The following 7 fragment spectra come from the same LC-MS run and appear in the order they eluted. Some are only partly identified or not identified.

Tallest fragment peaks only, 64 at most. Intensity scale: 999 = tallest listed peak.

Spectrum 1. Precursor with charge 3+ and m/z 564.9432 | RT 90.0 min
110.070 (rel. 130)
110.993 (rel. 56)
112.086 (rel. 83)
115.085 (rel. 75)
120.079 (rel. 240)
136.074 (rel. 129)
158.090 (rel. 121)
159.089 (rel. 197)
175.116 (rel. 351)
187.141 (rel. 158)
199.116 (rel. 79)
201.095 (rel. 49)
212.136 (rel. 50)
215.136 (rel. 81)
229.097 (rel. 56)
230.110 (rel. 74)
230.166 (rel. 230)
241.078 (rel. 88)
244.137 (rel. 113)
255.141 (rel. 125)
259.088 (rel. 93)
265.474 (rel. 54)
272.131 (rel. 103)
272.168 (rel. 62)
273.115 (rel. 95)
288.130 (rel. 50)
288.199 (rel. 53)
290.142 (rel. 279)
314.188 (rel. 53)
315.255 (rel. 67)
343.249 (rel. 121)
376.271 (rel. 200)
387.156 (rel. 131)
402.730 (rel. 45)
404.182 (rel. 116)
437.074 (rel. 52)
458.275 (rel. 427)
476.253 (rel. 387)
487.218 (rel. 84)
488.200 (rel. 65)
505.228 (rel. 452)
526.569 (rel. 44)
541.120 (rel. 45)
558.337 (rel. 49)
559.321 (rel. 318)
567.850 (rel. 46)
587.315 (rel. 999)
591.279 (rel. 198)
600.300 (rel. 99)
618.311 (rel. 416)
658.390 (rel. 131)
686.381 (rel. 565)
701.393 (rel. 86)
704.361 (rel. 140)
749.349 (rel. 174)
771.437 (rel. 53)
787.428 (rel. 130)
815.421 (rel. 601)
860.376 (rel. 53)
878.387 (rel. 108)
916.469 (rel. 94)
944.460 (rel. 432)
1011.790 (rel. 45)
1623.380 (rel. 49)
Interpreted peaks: [(175.116, "y1 +R"), (290.142, "y2 +N(deam)"), (404.182, "y3 +N"), (505.228, "y4 +T"), (618.311, "y5 +L"), (749.349, "y6 +M"), (878.387, "y7 +E"), (343.249, "b1 +(tmt)-I"), (458.275, "b2 +D"), (587.315, "b3 +E"), (686.381, "b4 +V"), (815.421, "b5 +E"), (944.460, "b6 +E"), (158.090, "y1-NH3"), (272.131, "y2-H2O"), (273.115, "y2-NH3"), (387.156, "y3-NH3"), (487.218, "y4-H2O"), (488.200, "y4-NH3"), (600.300, "y5-H2O"), (860.376, "y7-H2O"), (315.255, "a1"), (559.321, "a3"), (658.390, "a4"), (787.428, "a5"), (916.469, "a6"), (187.141, "int(LT-CO)"), (215.136, "int(LT)"), (241.078, "int(EE-H2O)"), (259.088, "int(EE)"), (112.086, "imm. R-NH3"), (230.166, "intact tag")]
Rank 1: (tmt)-IDEVEEMLTNN(deam)R
Probability correct: 0.99
Alternative assignments: none
Calculated monoisotopic mass: 1691.8239 Da
Mass error: -9.5 ppm
Species: Mus musculus
Measured neutral mass: 1691.808 Da

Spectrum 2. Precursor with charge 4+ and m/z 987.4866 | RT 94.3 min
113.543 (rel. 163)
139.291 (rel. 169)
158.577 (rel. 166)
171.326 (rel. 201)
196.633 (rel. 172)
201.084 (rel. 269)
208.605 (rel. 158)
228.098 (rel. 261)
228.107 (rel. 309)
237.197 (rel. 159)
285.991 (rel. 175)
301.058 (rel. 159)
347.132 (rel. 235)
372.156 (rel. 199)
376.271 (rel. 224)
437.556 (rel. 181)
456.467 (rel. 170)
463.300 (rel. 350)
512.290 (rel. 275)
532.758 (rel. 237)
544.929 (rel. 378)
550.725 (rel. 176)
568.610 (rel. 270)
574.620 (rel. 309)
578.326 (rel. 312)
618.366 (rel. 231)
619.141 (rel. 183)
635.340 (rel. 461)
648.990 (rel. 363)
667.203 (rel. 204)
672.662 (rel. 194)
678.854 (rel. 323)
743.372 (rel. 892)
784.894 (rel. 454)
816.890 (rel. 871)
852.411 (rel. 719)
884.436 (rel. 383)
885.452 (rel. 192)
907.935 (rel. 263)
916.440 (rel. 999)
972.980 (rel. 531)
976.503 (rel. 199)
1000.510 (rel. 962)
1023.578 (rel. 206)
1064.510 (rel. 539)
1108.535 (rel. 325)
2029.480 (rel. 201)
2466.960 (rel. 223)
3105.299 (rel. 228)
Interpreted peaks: [(376.271, "y1 +K(tmt)"), (463.300, "y2 +S"), (578.326, "y3 +D"), (1064.510, "y7"), (532.758, "y7²⁺"), (1023.578, "b5"), (512.290, "b5²⁺"), (816.890, "b10²⁺"), (852.411, "b11²⁺ +A"), (916.440, "b12²⁺ +Q"), (972.980, "b13²⁺ +I"), (1108.535, "b16²⁺ +AEA"), (1000.510, "y7-CH4SO"), (907.935, "b12-NH3²⁺")]
Rank 1: (tmt)-K(tmt)YSADVM(diox)SEMAQIAEALLQAGANPNM(ox)QDSK(tmt)
Probability correct: 0.20
Alternative assignments: (tmt)-K(tmt)YSADVMSEM(diox)AQIAEALLQAGANPNM(ox)QDSK(tmt) 0.15
Measured neutral mass: 3945.917 Da

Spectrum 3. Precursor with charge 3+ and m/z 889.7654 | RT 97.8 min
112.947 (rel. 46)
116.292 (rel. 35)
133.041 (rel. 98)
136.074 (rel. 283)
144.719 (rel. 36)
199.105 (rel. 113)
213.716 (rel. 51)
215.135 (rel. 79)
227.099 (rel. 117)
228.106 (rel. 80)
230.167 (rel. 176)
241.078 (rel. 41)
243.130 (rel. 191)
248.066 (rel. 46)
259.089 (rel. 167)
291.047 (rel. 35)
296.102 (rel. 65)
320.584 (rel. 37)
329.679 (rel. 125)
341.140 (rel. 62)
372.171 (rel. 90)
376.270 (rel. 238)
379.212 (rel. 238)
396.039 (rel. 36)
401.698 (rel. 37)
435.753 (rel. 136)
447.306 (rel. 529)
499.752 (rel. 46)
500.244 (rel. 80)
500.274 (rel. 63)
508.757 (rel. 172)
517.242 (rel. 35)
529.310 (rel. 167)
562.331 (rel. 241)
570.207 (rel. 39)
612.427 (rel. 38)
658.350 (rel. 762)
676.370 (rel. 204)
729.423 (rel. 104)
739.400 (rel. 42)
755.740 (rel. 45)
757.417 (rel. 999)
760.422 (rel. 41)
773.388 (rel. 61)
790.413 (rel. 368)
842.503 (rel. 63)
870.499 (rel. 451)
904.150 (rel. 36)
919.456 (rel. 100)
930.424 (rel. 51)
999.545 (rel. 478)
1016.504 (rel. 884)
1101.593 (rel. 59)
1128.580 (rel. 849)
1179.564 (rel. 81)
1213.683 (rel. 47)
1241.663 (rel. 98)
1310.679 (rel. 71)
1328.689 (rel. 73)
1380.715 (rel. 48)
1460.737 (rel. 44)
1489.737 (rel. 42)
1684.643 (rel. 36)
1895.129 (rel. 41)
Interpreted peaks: [(376.270, "y1 +K(tmt)"), (447.306, "y2 +A"), (562.331, "y3 +D"), (676.370, "y4 +N"), (790.413, "y5 +N"), (919.456, "y6 +E"), (1016.504, "y7 +P"), (508.757, "y7²⁺"), (1179.564, "y8 +Y"), (529.310, "b2 +(tmt)-AK(succ)"), (658.350, "b3 +E"), (329.679, "b3²⁺"), (757.417, "b4 +V"), (379.212, "b4²⁺"), (870.499, "b5 +L"), (435.753, "b5²⁺"), (999.545, "b6 +E"), (500.274, "b6²⁺"), (1128.580, "b7 +E"), (1241.663, "b8 +I"), (1328.689, "b9 +S"), (773.388, "y5-NH3"), (499.752, "y7-H2O²⁺"), (500.244, "y7-NH3²⁺"), (739.400, "b4-H2O"), (1310.679, "b9-H2O"), (729.423, "a4"), (842.503, "a5"), (199.105, "int(PE-CO)"), (215.135, "int(LE-CO)"), (227.099, "int(PE)"), (241.078, "int(EE-H2O)"), (243.130, "int(LE)"), (248.066, "int(SC(cam))"), (259.089, "int(EE)"), (341.140, "int(PEN)"), (372.171, "int(LEE)"), (570.207, "int(PENND)"), (133.041, "imm. C(cam)"), (136.074, "imm. Y"), (230.167, "intact tag")]
Rank 1: (tmt)-AK(succ)EVLEEISC(cam)YPENNDAK(tmt)
Probability correct: 0.90
Alternative assignments: none
Calculated monoisotopic mass: 2666.3151 Da
Mass error: -15.3 ppm
Species: Mus musculus
Measured neutral mass: 2666.274 Da

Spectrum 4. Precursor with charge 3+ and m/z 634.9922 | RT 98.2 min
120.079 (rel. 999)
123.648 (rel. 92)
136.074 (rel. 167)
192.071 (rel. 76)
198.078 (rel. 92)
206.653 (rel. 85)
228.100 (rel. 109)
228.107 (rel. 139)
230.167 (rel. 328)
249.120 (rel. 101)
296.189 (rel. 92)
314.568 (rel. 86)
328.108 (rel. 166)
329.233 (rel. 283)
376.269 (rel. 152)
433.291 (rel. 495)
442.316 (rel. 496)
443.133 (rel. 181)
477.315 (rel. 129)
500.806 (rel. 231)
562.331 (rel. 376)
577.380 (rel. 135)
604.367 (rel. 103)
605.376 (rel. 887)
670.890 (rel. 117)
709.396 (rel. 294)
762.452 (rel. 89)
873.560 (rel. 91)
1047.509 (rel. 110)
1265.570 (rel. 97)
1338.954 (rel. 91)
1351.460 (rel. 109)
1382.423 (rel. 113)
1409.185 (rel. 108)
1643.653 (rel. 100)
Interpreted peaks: [(376.269, "y1 +K(tmt)"), (433.291, "y2 +G"), (562.331, "y3 +E"), (709.396, "y4 +F"), (329.233, "b1 +(tmt)-V"), (442.316, "b2 +L"), (605.376, "b3 +Y"), (1047.509, "b7"), (577.380, "a3"), (328.108, "int(PN(deam)D)"), (443.133, "int(PN(deam)DN(deam))"), (120.079, "imm. F"), (136.074, "imm. Y"), (230.167, "intact tag")]
Rank 1: (tmt)-VLYPN(deam)DN(deam)FFEGK(tmt)
Probability correct: 0.95
Alternative assignments: none
Calculated monoisotopic mass: 1901.9817 Da
Mass error: -14.1 ppm
Measured neutral mass: 1901.955 Da

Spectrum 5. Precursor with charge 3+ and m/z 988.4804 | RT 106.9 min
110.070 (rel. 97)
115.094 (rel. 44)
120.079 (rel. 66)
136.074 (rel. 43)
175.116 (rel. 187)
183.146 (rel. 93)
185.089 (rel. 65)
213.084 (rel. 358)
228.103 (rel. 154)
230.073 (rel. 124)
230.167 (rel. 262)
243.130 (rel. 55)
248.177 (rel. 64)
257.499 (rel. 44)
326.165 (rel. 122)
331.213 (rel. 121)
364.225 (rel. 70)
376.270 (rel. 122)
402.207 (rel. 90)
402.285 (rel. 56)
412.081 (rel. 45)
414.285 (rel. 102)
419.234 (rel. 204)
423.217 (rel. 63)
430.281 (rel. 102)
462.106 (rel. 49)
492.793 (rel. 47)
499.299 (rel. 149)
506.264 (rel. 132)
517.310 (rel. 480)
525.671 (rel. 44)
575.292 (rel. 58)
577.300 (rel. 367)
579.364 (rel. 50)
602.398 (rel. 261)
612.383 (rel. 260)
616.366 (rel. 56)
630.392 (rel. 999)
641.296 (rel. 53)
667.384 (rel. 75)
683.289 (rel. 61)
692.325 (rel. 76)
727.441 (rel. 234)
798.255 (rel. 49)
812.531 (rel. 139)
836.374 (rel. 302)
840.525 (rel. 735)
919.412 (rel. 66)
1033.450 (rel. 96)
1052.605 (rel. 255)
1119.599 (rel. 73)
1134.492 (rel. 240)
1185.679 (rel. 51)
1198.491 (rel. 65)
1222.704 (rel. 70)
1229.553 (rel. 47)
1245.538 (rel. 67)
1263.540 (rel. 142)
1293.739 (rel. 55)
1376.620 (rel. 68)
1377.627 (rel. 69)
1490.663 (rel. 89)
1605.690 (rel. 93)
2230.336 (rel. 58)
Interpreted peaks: [(175.116, "y1 +R"), (419.234, "y3 +PF"), (506.264, "y4 +S"), (577.300, "y5 +A"), (692.325, "y6 +D"), (836.374, "y8 +GS"), (1198.491, "y11 +TNM(ox)"), (331.213, "b1 +(tmt)-T"), (430.281, "b2 +V"), (517.310, "b3 +S"), (630.392, "b4 +L"), (727.441, "b5 +P"), (840.525, "b6 +L"), (1052.605, "b8 +PD"), (1222.704, "b10 +LG"), (1293.739, "b11 +A"), (402.207, "y3-NH3"), (919.412, "y9-CH4SO"), (1033.450, "y10-CH4SO"), (1134.492, "y11-CH4SO"), (1263.540, "y12-CH4SO"), (1376.620, "y13-CH4SO"), (1605.690, "y15-CH4SO"), (499.299, "b3-H2O"), (612.383, "b4-H2O"), (402.285, "a2"), (602.398, "a4"), (812.531, "a6"), (185.089, "int(SP)"), (213.084, "int(PD)"), (230.073, "int(NN(deam))"), (243.130, "int(LE)"), (326.165, "int(LPD)"), (423.217, "int(PLPD)"), (120.079, "imm. F"), (230.167, "intact tag"), (1377.627, "y13-CH4SO iso1")]
Rank 1: (tmt)-TVSLPLPDLGANN(deam)LETNM(ox)GSDASPFR as its M+1 isotope
Probability correct: 0.45
Alternative assignments: (tmt)-TVSLPLPDLGAN(deam)NLETNM(ox)GSDASPFR as its M+1 isotope 0.40
Species: Mus musculus
Measured neutral mass: 2962.419 Da (M+1 peak)

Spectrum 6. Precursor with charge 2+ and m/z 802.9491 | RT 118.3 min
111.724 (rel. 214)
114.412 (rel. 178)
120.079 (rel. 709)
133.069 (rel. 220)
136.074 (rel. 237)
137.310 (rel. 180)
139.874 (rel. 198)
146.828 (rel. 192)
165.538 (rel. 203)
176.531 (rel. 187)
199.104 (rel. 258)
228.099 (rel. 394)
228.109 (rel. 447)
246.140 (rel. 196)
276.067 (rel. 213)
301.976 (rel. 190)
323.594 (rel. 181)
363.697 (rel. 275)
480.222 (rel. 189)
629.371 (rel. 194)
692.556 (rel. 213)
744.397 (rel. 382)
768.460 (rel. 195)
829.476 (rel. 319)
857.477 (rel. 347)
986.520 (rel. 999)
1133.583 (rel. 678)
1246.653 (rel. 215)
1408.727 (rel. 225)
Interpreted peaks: [(246.140, "y2 +VQ"), (744.397, "b5"), (857.477, "b6 +L"), (986.520, "b7 +E"), (1133.583, "b8 +F"), (120.079, "imm. F")]
Rank 1: (tmt)-IGQESLEFILVQ
Probability correct: 0.80
Alternative assignments: none
Measured neutral mass: 1603.884 Da

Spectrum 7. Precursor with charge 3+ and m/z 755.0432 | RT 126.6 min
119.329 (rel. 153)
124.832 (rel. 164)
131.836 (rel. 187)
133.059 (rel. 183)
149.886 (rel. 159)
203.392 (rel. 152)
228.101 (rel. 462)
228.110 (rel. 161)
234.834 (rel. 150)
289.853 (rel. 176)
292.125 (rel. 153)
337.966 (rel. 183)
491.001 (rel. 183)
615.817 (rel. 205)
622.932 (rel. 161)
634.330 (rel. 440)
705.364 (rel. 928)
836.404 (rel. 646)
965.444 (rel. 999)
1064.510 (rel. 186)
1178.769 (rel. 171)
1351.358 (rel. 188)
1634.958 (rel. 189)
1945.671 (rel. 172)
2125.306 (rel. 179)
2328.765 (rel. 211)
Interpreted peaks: [(133.059, "y1 +N"), (634.330, "b4"), (705.364, "b5 +A"), (836.404, "b6 +M"), (965.444, "b7 +E"), (1064.510, "b8 +V")]
Rank 1: (tmt)-AFADAMEVIPSTLAENAGLN
Probability correct: 0.90
Alternative assignments: none
Calculated monoisotopic mass: 2262.1405 Da
Mass error: -14.4 ppm
Species: Mus musculus
Measured neutral mass: 2262.108 Da
Cleavage: one end was not made by the enzyme

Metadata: Taxon: Mus musculus. Proteolysis: trypsin. Mass spectrometer Orbitrap Exploris 240, fragmentation HCD.